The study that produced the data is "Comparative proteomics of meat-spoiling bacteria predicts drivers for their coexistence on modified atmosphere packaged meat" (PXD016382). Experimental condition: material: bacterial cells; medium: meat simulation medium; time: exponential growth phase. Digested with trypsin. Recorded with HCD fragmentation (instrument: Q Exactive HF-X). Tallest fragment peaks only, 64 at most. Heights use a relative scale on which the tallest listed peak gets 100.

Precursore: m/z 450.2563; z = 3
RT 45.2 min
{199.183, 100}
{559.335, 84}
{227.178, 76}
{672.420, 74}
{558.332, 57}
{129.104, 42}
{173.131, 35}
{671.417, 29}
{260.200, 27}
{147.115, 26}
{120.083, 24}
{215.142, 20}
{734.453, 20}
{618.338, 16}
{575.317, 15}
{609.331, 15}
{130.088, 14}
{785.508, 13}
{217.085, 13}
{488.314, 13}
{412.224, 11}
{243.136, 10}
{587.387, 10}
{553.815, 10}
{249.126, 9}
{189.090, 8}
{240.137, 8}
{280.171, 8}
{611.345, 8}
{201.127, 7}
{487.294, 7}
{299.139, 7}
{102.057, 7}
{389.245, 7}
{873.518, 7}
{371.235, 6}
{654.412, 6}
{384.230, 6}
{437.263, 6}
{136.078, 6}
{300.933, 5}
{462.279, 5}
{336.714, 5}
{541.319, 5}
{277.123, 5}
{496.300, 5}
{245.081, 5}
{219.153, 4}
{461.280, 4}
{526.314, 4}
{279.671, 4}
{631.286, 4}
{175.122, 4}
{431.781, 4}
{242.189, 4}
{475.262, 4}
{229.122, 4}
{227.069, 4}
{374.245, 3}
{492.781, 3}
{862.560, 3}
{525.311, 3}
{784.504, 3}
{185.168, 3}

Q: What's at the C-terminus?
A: It is lysine (K).

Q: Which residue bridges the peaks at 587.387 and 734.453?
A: Here the gap is 147.066, a match for phenylalanine (F) with its residue mass of 147.068.

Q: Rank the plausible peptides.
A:
1) IEDEKFVVELK [99%]

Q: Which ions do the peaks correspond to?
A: y1+ 147.115, y2+ 260.200, y3+ 389.245, y4+ 488.314, y5+ 587.387, y6+ 734.453, y7++ 431.781, y8++ 496.300, y9++ 553.815, y10++ 618.338, b2+ 243.136, y1-H2O+ 129.104, y1-NH3+ 130.088, y2-H2O+ 242.189, y3-H2O+ 371.235, y8-H2O++ 487.294, y10-H2O++ 609.331, a2+ 215.142, internal-FVVE 475.262, imm(E) 102.057, imm(F) 120.083
Further peaks fit a co-eluting peptide: IIIPSNLK/2 at m/z 449.30, with b2+ 227.178, y3+ 374.245, y4+ 461.280, y5+ 558.332, y6+ 671.417, y7+ 784.504